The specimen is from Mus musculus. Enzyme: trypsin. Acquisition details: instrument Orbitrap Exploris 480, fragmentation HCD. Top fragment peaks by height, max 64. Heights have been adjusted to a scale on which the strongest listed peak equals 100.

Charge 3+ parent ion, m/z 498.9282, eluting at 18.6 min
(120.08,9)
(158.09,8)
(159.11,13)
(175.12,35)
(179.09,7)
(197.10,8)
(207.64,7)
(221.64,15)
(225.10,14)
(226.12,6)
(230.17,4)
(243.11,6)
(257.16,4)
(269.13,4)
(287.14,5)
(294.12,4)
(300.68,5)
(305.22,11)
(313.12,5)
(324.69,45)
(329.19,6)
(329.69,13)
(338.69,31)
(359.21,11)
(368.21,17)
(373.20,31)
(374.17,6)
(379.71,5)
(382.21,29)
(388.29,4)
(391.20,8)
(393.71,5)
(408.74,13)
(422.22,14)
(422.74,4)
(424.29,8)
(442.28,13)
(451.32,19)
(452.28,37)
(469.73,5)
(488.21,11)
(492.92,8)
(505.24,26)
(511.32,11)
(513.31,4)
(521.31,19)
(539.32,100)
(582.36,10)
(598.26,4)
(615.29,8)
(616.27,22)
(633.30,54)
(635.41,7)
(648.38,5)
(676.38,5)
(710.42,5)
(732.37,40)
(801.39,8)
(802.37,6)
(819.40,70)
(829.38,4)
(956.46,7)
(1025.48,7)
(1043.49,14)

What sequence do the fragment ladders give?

Precursor m/z = 498.9282, charge = 3+, neutral mass = 1493.763 Da.

y series, read from the C-terminus, starting from water plus a proton (19.018):
y1 175.12: +156.10 = R
y3 391.20: +216.08 = tentatively C + L/I, or D + T, or E + S, order unknown
y4 505.24: +114.04 = N
y5 633.30: +128.06 = Q
y6 732.37: +99.07 = V
y7 819.40: +87.03 = S
y8 956.46: +137.06 = H
y9 1043.49: +87.03 = S
The whole peptide (MH+) lies 451.28 above the last y ion, matching F with the terminal +304.21

b series, N-terminal residue first, counted from a proton (1.007):
b1 452.28: +451.27 = F with the terminal +304.21
b2 539.32: +87.04 = S
b3 676.38: +137.06 = H

Sequence with mass gaps: [+304.2071]-FSHSVQN<216.08>R.

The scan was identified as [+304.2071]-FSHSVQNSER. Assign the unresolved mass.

SE accounts for the 216.08 gap (calc. 216.075).
Peptide mass: 1493.755 Da (calculated).

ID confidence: very high, 99%
Ions assigned:
m/z 120.08: imm(F)
m/z 158.09: y1-NH3+
m/z 175.12: y1+
m/z 197.10: internal SH-CO
m/z 225.10: internal SH
m/z 243.11: internal QN
m/z 287.14: y2-NH3+
m/z 305.22: tag ion
m/z 329.69: b3-H2O++
m/z 338.69: b3++
m/z 373.20: b4-H2O++
m/z 374.17: y3-NH3+
m/z 382.21: b4++
m/z 391.20: y3+
m/z 422.74: b5-H2O++
m/z 424.29: a1+
m/z 452.28: b1+
m/z 469.73: y8-H2O++
m/z 488.21: y4-NH3+
m/z 492.92: p-H2O+++
m/z 505.24: y4+
m/z 511.32: a2+
m/z 521.31: b2-H2O+
m/z 539.32: b2+
m/z 615.29: y5-H2O+
m/z 616.27: y5-NH3+
m/z 633.30: y5+
m/z 648.38: a3+
m/z 676.38: b3+
m/z 732.37: y6+
m/z 801.39: y7-H2O+
m/z 802.37: y7-NH3+
m/z 819.40: y7+
m/z 956.46: y8+
m/z 1025.48: y9-H2O+
m/z 1043.49: y9+